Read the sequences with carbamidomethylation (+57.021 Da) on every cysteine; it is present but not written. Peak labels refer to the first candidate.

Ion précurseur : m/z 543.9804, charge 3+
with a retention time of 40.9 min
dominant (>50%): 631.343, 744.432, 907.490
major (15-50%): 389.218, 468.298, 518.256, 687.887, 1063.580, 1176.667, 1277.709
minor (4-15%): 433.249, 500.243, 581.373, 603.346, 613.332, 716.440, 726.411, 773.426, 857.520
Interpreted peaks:
389.218: y(4)
518.256: y(5) +E
631.343: y(6) +I
744.432: y(7) +L
907.490: y(8) +Y
1063.580: y(9) +K(fo)
1176.667: y(10) +I
1277.709: y(11) +T
687.887: y(12) 2+ +P
500.243: y(5)-H2O
613.332: y(6)-H2O
726.411: y(7)-H2O
433.249: internal-IK(fo)Y
Candidate sequences:
1) AAIPTIK(fo)YLIENGAK [0.90]
Mods: formylation on K7 | Intensity explained: 89% | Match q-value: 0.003 | Protein: Phosphoglycerate kinase 1, chloroplastic (PGK1, Q9LD57) | Protein positions: 119-133 | Organism: Arabidopsis thaliana | Neutral mass: 1628.919 Da | Order taken from the database: A1-I3, N12-K15

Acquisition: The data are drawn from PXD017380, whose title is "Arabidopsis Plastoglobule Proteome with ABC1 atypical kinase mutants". The analysed material came from Arabidopsis thaliana. Proteolysis: trypsin. These spectra were measured on Q Exactive.